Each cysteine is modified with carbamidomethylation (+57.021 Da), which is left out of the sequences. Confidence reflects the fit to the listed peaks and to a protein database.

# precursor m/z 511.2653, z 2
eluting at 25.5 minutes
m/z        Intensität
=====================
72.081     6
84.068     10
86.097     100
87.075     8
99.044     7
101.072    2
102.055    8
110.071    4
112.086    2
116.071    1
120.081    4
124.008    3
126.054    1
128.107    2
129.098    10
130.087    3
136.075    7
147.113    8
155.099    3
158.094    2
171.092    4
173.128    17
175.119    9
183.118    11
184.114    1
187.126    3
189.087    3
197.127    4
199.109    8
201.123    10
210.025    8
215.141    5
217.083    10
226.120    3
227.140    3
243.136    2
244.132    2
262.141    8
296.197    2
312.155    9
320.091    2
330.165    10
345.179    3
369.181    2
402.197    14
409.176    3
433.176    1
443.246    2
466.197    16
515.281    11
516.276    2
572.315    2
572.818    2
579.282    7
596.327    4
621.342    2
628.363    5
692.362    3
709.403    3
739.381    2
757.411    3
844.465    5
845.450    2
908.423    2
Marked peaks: 147.113 -> y1+ +K | 262.141 -> y2+ +D | 409.176 -> y3+ +M[Oxidation] | 466.197 -> y4+ +G | 579.282 -> y5+ +L | 692.362 -> y6+ +L | 908.423 -> y8+ +SE | 201.123 -> b2+ +IS | 330.165 -> b3+ +E | 443.246 -> b4+ +L | 130.087 -> y1-NH3+ | 244.132 -> y2-H2O+ | 345.179 -> y3-CH4SO+ | 515.281 -> y5-CH4SO+ | 628.363 -> y6-CH4SO+ | 757.411 -> y7-CH4SO+ | 402.197 -> y7-H2O++ | 312.155 -> b3-H2O+ | 173.128 -> a2+ | 189.087 -> internal SE-CO | 217.083 -> internal SE | 320.091 -> internal GM[Oxidation]D | 433.176 -> internal LGM[Oxidation]D | 86.097 -> L/I immonium | 102.055 -> E immonium
Matches:
  ISELLGM[Oxidation]DK (very strong)
Modified residues: oxidation on M7 | Error: -0.1 ppm | Matched intensity: 62% | Organism: Mus musculus | Observed mass: 1020.516 Da | Residues whose order the peaks leave open: none

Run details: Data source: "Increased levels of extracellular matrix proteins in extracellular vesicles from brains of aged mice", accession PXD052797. The material is from Mus musculus. Sample details: strain: C57BL/6J; material: brain extracellular vesicles. For digestion, trypsin was used. Instrument | Q Exactive HF.